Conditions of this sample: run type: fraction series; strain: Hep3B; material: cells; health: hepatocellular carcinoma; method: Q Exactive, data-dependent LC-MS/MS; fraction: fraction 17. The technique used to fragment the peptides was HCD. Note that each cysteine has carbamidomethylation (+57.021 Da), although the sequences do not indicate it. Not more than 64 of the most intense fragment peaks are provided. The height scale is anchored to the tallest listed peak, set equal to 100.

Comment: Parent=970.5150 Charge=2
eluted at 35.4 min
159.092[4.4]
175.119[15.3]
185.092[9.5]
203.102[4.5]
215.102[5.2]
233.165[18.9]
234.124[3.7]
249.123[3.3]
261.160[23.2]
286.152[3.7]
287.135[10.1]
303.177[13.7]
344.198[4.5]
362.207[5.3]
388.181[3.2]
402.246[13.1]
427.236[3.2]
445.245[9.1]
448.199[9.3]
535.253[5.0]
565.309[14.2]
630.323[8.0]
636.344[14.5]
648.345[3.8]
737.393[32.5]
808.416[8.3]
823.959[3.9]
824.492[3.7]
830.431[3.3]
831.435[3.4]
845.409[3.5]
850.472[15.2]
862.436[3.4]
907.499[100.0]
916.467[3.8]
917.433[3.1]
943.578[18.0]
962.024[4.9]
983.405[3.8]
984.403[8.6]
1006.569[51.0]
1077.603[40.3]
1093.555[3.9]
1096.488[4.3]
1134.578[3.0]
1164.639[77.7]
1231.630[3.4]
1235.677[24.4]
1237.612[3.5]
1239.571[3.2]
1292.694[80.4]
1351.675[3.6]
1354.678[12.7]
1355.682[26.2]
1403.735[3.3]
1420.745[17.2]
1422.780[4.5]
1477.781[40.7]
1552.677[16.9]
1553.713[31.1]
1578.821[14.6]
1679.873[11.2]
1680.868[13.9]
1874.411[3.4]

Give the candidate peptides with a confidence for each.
{"IFTTGQGASAVGLTAYVQR": 0.99}

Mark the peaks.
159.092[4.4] [?]
175.119[15.3] [y1]
185.092[9.5] [int. TT-H2O]
203.102[4.5] [int. TT]
215.102[5.2] [?]
233.165[18.9] [a2]
234.124[3.7] [?]
249.123[3.3] [int. FT]
261.160[23.2] [b2]
286.152[3.7] [y2-NH3]
287.135[10.1] [int. TGQ]
303.177[13.7] [y2]
344.198[4.5] [b3-H2O]
362.207[5.3] [b3]
388.181[3.2] [int. TTGQ]
402.246[13.1] [y3]
427.236[3.2] [?]
445.245[9.1] [b4-H2O]
448.199[9.3] [?]
535.253[5.0] [?]
565.309[14.2] [y4]
630.323[8.0] [b6-H2O]
636.344[14.5] [y5]
648.345[3.8] [?]
737.393[32.5] [y6]
808.416[8.3] [?]
823.959[3.9] [?]
824.492[3.7] [?]
830.431[3.3] [?]
831.435[3.4] [y17-H2O++]
845.409[3.5] [b9-H2O]
850.472[15.2] [y7]
862.436[3.4] [?]
907.499[100.0] [y8]
916.467[3.8] [?]
917.433[3.1] [b10-NH3]
943.578[18.0] [?]
962.024[4.9] [?]
983.405[3.8] [?]
984.403[8.6] [?]
1006.569[51.0] [y9]
1077.603[40.3] [y10]
1093.555[3.9] [?]
1096.488[4.3] [?]
1134.578[3.0] [?]
1164.639[77.7] [y11]
1231.630[3.4] [?]
1235.677[24.4] [y12]
1237.612[3.5] [?]
1239.571[3.2] [?]
1292.694[80.4] [y13]
1351.675[3.6] [?]
1354.678[12.7] [?]
1355.682[26.2] [?]
1403.735[3.3] [y14-NH3]
1420.745[17.2] [y14]
1422.780[4.5] [?]
1477.781[40.7] [y15]
1552.677[16.9] [?]
1553.713[31.1] [?]
1578.821[14.6] [y16]
1679.873[11.2] [y17]
1680.868[13.9] [y17 isotope]
1874.411[3.4] [?]

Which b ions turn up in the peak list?
b2 and b3.

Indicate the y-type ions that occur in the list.
y1, y2, y3, y4, y5, y6, y7, y8, y9, y10, y11, y12, y13, y14, y15, y16 and y17.

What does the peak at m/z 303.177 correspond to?
The signal at m/z 303.177 is annotated y2: the last 2 residues (QR), charge 1+.